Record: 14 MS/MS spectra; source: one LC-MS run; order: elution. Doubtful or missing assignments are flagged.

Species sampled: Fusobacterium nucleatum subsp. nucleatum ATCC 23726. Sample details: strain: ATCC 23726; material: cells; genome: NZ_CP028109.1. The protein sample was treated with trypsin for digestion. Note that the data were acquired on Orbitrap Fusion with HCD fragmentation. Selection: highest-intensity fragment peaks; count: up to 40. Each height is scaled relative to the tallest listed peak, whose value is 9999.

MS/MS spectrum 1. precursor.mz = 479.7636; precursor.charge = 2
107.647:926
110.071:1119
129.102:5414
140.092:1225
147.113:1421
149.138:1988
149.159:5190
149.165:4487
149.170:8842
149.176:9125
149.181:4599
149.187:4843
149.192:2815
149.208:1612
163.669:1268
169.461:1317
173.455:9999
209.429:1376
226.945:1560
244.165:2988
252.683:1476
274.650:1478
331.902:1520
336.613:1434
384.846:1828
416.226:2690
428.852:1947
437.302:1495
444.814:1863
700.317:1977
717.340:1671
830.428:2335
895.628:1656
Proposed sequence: KLQEESPK
Confidence: 85%
Peak identities: 129.102 y1-H2O; 147.113 y1; 244.165 y2; 700.317 y6-NH3; 717.340 y6; 830.428 y7

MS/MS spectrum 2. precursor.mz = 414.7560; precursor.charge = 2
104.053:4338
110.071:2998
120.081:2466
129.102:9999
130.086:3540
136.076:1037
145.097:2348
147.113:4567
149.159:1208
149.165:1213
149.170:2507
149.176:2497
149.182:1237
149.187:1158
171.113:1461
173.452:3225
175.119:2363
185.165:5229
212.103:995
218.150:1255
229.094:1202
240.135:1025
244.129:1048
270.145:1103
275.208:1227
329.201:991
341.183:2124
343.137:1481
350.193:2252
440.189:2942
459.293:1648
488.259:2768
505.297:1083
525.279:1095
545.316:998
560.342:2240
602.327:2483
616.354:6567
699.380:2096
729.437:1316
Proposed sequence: VLVLC(cam)PK
Confidence: 55%
Peak identities: 129.102 y1-H2O; 130.086 y1-NH3; 147.113 y1; 185.165 a2; 616.354 y5; 729.437 y6

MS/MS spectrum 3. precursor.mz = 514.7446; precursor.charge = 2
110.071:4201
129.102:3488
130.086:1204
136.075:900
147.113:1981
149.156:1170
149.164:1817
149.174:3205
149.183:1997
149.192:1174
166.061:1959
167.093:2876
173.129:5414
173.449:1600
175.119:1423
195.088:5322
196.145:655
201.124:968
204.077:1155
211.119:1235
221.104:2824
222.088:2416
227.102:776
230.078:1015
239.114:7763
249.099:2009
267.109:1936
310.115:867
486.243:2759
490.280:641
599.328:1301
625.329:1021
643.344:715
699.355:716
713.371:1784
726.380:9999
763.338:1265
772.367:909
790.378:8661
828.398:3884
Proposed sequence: unidentified

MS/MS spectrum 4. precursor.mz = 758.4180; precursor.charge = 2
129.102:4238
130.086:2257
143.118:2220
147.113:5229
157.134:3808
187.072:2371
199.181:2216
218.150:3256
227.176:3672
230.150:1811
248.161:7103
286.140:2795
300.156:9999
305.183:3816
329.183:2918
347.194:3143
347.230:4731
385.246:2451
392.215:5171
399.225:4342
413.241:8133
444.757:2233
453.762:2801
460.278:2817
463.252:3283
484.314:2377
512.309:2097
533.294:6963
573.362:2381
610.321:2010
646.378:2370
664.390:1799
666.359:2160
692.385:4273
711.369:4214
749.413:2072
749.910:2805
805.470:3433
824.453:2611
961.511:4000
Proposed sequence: no reliable match

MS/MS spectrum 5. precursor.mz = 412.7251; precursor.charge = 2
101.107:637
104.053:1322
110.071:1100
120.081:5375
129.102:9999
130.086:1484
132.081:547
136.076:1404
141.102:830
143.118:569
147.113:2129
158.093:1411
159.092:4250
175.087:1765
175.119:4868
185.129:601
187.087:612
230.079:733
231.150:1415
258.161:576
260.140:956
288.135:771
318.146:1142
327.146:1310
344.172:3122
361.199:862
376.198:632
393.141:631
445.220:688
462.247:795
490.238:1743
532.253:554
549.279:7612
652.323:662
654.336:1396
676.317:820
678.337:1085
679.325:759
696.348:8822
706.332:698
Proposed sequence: unknown

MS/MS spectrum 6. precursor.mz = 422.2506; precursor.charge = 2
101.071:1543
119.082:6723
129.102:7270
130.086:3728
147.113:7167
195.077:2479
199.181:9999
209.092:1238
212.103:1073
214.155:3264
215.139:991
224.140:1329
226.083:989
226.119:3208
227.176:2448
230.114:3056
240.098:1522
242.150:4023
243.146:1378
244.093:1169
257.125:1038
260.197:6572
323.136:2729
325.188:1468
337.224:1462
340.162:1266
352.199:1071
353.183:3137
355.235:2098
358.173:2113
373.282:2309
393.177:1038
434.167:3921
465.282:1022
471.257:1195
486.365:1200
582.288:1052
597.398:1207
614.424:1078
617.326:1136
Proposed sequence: ENNLILK
Confidence: 45%
Peak identities: 129.102 y1-H2O; 130.086 y1-NH3; 147.113 y1; 226.083 b2-H2O; 244.093 b2; 260.197 y2; 373.282 y3; 486.365 y4

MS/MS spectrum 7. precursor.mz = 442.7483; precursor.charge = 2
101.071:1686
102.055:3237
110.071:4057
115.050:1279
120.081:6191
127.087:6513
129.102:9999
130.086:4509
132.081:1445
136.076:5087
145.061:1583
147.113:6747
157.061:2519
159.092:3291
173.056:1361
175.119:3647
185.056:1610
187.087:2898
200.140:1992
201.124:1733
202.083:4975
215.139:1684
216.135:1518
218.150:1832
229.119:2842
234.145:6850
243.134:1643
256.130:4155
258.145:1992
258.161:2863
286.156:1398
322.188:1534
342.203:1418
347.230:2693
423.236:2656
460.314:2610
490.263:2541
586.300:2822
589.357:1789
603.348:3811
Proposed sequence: no reliable match

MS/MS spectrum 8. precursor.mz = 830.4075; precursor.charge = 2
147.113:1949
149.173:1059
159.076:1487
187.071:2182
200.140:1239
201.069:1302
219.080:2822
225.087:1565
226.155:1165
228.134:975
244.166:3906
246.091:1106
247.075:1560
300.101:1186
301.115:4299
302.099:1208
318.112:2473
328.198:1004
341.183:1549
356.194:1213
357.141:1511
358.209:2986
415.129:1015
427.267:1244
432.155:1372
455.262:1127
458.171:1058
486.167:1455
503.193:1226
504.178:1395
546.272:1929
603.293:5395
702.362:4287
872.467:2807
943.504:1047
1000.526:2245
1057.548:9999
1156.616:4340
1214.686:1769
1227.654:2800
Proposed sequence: none found
Several fragments fit a peptide of similar m/z: DANMAVGGAGIVGGMNPK, 2+, precursor 829.91. Ions: 147.113 y1; 187.071 b2; 244.166 y2; 301.115 b3; 358.209 y3; 432.155 b4; 503.193 b5; 546.272 y5; 603.293 y6; 702.362 y7; 872.467 y9; 943.504 y10; 1000.526 y11; 1057.548 y12; 1156.616 y13; 1227.654 y14

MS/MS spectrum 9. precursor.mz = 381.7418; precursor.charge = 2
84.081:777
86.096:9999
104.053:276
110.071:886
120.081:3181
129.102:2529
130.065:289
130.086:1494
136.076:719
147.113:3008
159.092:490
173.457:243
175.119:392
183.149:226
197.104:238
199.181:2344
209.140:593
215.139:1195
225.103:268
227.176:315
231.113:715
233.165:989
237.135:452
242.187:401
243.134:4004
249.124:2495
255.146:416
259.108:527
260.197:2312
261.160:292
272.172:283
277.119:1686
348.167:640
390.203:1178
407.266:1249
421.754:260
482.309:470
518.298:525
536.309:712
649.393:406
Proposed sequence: unassigned

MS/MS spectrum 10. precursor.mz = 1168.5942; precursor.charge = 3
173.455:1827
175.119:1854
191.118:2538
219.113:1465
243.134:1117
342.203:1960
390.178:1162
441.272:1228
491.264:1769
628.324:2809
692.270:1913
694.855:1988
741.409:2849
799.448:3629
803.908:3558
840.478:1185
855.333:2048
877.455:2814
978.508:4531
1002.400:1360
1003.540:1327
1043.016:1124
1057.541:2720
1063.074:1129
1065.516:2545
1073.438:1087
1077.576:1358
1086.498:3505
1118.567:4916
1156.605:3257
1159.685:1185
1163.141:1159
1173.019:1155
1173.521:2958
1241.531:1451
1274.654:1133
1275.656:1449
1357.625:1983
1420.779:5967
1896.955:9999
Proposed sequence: none found

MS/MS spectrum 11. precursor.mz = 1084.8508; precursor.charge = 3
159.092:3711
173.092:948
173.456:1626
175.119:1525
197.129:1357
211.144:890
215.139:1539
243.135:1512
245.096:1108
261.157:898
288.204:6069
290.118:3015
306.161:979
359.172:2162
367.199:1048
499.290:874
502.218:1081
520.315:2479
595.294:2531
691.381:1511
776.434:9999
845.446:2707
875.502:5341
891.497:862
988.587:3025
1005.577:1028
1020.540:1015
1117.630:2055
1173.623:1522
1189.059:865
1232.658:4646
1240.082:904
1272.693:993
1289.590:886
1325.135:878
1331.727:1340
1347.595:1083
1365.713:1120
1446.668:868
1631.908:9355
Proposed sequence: TAWFVGITPEYVTAC(cam)YIGRDDNKPMYGK
Confidence: 60%
Peak identities: 159.092 imm. W; 173.092 b2; 359.172 b3; 367.199 y3; 595.294 y5; 1189.059 y20(2+)

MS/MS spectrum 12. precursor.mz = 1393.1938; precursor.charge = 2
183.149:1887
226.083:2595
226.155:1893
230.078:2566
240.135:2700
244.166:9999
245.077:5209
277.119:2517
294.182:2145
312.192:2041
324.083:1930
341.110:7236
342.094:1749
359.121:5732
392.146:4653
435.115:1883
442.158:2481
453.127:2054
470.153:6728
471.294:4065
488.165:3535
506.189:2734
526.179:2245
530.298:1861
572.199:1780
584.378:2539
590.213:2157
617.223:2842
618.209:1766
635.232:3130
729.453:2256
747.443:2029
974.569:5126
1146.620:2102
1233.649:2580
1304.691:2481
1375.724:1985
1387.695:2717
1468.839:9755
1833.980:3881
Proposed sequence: unknown
Several fragments fit a peptide of similar m/z: ENDEFITTPITFAASGNGGLYLGGIPK, 2+, precursor 1391.70. Ions: 244.166 y2; 359.121 b3; 471.294 y5; 488.165 b4; 584.378 y6; 635.232 b5; 747.443 y7; 974.569 y10

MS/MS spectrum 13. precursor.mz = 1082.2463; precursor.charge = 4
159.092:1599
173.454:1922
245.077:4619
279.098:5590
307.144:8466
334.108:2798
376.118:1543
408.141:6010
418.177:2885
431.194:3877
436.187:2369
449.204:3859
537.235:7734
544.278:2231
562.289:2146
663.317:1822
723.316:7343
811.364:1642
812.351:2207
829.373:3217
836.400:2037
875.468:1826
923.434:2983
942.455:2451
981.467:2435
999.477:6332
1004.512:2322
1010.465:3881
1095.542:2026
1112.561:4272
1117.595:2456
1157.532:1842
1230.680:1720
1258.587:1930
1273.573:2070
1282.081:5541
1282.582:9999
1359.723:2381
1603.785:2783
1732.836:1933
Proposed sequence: none found

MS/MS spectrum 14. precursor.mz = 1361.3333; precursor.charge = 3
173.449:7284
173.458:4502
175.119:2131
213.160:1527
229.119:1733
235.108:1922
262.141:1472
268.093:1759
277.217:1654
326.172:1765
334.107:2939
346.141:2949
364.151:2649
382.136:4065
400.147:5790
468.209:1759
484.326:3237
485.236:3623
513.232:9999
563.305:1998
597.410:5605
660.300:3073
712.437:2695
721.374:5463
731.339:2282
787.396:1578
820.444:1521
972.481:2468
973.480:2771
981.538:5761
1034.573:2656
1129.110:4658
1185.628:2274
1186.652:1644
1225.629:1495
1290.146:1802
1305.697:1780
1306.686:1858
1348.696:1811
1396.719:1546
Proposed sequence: SDMVDDEELLELVEM(ox)EVRELLTEYGFPGDDIPVIR
Confidence: 55%
Peak identities: 175.119 y1; 326.172 internal DIP; 334.107 b3; 484.326 y4; 597.410 y5; 712.437 y6; 981.538 y9; 1185.628 y11; 1348.696 y12